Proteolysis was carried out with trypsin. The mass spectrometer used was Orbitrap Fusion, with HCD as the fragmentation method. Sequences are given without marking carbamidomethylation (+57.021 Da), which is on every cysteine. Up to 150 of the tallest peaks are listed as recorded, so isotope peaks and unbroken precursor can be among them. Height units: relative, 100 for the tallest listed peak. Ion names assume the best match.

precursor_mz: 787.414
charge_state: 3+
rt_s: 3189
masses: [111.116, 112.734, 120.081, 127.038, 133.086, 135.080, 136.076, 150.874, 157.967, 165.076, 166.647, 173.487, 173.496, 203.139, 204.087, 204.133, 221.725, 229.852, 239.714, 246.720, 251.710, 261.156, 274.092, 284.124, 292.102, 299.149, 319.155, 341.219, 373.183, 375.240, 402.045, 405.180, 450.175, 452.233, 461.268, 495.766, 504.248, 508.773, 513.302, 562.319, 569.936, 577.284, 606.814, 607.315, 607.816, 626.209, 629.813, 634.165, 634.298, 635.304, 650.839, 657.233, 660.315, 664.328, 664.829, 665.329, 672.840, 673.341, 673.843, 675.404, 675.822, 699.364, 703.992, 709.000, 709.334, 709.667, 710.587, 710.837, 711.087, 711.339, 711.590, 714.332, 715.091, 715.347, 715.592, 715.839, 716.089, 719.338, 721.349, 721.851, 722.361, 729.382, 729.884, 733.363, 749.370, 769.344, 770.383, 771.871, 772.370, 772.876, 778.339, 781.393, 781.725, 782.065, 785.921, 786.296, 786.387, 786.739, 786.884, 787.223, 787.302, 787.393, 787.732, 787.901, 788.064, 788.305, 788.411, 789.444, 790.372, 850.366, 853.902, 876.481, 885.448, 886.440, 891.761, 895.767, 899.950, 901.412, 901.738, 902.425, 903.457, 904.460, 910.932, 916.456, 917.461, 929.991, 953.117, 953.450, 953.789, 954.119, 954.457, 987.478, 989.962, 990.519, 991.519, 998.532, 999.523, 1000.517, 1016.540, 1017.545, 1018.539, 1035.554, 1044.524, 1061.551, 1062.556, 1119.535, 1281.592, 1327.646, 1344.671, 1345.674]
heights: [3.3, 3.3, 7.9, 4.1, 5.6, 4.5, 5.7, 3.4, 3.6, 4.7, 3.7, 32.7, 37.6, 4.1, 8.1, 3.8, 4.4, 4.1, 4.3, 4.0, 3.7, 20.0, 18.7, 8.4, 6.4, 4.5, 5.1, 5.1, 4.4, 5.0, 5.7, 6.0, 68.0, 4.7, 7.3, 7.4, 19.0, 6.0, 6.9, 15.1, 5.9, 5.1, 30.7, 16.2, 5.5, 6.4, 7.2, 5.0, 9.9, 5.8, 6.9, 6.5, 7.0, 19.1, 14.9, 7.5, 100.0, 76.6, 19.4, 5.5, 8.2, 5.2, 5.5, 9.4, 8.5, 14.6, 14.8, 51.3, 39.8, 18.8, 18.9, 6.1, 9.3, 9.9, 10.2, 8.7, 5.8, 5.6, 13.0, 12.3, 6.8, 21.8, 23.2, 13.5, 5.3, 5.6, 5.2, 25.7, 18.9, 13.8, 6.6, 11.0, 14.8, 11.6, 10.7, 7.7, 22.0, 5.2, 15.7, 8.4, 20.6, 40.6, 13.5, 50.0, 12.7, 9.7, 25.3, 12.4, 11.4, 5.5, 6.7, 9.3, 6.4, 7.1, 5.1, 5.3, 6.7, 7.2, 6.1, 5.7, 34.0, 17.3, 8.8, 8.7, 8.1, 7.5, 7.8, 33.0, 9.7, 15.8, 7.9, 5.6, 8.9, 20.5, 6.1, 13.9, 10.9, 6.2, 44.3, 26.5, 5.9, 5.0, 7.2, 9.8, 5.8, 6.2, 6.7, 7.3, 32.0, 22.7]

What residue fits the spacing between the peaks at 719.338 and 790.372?
A gap of 71.034 fits alanine (A), residue mass 71.037.

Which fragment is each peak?
204.133 (y2), 261.156 (y3), 461.268 (y5), 562.319 (y6), 675.404 (y7), 789.444 (y8), 876.481 (y9), 990.519 (y10), 495.766 (y10^2), 1061.551 (y11), 1344.671 (y14), 672.840 (y14^2), 729.382 (y15^2), 405.180 (b4), 504.248 (b5), 719.338 (b7), 790.372 (b8), 903.457 (b9), 1016.540 (b10), 1044.524 (y11-NH3), 1327.646 (y14-NH3), 664.328 (y14-NH3^2), 885.448 (b9-H2O), 886.440 (b9-NH3), 998.532 (b10-H2O), 284.124 (int(PDA)), 664.829 (y14-NH3^2+i), 665.329 (y14-NH3^2+2i), 673.341 (y14^2+i), 673.843 (y14^2+2i), 729.884 (y15^2+i), 904.460 (b9+i), 991.519 (y10+i), 1017.545 (b10+i), 1018.539 (b10+2i), 1062.556 (y11+i), 1345.674 (y14+i)

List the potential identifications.
SGM[+15.9949]LVNTALLPDAANSNITSIGGK 0.99